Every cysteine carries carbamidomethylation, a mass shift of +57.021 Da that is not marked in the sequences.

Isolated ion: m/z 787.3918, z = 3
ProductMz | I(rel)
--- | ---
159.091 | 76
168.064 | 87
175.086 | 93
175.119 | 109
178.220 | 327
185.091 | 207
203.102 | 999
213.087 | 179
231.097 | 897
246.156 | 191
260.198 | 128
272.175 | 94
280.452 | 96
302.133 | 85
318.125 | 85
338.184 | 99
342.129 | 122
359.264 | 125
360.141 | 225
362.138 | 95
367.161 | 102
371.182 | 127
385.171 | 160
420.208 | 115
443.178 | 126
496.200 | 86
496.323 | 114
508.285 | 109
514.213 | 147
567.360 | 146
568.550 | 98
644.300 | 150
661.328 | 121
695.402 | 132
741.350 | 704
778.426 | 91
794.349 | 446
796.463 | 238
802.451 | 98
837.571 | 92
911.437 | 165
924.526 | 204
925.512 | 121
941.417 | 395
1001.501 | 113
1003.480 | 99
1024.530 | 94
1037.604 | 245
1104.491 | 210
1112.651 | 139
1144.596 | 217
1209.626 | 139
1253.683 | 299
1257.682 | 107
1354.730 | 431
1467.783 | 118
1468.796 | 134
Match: TEETATEMLTSELQTQAHVIK
Certainty: near certain
Mods: none
Molecular formula: C99H166N26O38S
Theoretical neutral mass: 2359.1577 Da
Bonds covered: 11 of 20
Species: Homo sapiens
Residues the ladder does not order: T1-E2, T4-L9, S11-E12, T15-Q16, I20-K21
Ion assignments:
  203.10 a2
  213.09 b2-H2O
  231.10 b2
  260.20 y2
  302.13 internal ETA
  342.13 b3-H2O
  359.26 y3
  360.14 b3
  362.14 internal TEM
  443.18 b4-H2O
  496.32 y4
  514.21 b5-H2O
  567.36 y5
  796.46 y7
  924.53 y8
  1037.60 y9
  1253.68 y11
  1354.73 y12

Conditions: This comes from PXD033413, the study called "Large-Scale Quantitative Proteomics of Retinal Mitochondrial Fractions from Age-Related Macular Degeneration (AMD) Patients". This one is from Homo sapiens. Sample conditions: material: retinal pigment epithelium, organelle-enriched fraction; clinical group: no AMD (Minnesota Grading System stage 1). The protease here was trypsin. These spectra were measured on Orbitrap Fusion Lumos.